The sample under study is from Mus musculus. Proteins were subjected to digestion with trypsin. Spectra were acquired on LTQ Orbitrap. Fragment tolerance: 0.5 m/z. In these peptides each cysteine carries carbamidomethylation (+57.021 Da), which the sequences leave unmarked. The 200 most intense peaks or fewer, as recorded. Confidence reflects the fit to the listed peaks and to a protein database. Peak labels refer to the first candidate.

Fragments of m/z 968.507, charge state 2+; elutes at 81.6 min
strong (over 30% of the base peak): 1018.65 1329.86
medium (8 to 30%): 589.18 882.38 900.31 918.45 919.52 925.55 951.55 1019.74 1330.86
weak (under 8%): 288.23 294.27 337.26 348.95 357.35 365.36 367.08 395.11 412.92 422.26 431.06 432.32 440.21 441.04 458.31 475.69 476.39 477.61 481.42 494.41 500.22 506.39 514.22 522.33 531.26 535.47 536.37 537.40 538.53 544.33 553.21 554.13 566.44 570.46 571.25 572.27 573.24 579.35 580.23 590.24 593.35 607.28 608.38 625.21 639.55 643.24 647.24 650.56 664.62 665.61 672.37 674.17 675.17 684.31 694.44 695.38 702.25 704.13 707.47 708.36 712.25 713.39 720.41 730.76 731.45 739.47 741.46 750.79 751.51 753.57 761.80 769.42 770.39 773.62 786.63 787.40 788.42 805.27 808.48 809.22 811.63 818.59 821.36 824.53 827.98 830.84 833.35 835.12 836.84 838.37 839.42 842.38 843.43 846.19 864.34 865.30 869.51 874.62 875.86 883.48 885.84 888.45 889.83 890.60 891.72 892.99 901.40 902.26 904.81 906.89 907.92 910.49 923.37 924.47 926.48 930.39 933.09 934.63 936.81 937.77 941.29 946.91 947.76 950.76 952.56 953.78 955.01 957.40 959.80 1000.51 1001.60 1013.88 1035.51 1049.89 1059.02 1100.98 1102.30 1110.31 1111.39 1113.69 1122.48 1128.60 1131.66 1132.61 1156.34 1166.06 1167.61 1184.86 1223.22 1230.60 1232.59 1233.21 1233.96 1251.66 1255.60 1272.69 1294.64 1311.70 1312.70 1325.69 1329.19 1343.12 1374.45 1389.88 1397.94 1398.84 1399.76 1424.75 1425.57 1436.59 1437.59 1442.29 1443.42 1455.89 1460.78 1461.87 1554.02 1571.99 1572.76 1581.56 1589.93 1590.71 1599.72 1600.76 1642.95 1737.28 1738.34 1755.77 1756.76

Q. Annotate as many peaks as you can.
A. y8 = 808.48 | y10 = 1018.65 | y11 = 1131.66 | y13 = 1329.86 | y13(2+) = 665.61 | y14 = 1460.78 | y17(2+) = 874.62 | b6 = 607.28 | b9 = 918.45 | b18 = 1755.77 | y13-H2O = 1311.70 | b6-H2O = 589.18 | b9-H2O = 900.31 | b6-H2O 13C = 590.24 | b6 13C = 608.38 | b9-H2O 13C = 901.40 | b9 13C = 919.52 | y10 13C = 1019.74 | y11 13C = 1132.61 | y13-H2O 13C = 1312.70 | y13 13C = 1330.86 | y14 13C = 1461.87 | b18 13C = 1756.76

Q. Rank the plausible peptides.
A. TSSAEMPTIPLGSAVEAIR(+6.02)
Confidence: firm
Other contenders: n/a

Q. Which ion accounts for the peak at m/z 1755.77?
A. That's b18 at m/z 1755.77, in other words the first 18 residues (TSSAEMPTIPLGSAVEAI), charge 1+.

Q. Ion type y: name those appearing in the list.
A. y8, y10, y11, y13, y14 and y17.

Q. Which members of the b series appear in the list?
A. b6, b9 and b18.